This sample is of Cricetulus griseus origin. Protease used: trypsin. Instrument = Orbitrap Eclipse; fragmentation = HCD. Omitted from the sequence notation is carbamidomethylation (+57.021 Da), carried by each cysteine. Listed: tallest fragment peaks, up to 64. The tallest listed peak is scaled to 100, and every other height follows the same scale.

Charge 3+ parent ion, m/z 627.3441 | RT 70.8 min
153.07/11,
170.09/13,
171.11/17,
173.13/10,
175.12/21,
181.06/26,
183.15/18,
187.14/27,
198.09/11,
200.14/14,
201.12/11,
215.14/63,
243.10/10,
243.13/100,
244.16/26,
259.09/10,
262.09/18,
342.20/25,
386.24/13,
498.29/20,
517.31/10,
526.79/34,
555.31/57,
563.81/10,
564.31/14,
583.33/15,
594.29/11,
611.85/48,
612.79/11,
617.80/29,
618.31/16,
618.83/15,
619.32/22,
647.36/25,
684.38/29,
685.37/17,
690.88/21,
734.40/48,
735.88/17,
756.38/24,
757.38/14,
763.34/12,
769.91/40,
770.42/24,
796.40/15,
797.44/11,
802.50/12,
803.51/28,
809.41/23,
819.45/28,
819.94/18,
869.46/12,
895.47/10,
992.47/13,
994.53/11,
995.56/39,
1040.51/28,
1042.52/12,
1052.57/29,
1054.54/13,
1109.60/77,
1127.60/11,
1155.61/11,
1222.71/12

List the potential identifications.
{"LEVASSALGGPTLTHAVTR": "high"}

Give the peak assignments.
175.12 = y1, 583.33 = y5, 684.38 = y6, 995.56 = y9, 498.29 = y9(2+), 1052.57 = y10, 526.79 = y10(2+), 1109.60 = y11, 555.31 = y11(2+), 611.85 = y12(2+), 647.36 = y13(2+), 690.88 = y14(2+), 734.40 = y15(2+), 769.91 = y16(2+), 819.45 = y17(2+), 243.13 = b2, 342.20 = b3, 215.14 = a2, 171.11 = internal VA, 173.13 = internal VT-CO, 201.12 = internal VT

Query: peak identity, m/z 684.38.
The peak at m/z 684.38 comes from y6, that is, the last 6 residues (THAVTR), charge 1+.

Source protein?
Ubiquitin carboxyl-terminal hydrolase 24 (Usp24, A0A9J7GRV1), residues 874 to 892 (not unique: other genes encoding it, 1).

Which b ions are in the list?
b2 and b3.

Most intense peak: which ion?
Ion: b2. m/z: 243.13. Corresponds to the first 2 residues (LE), charge 1+.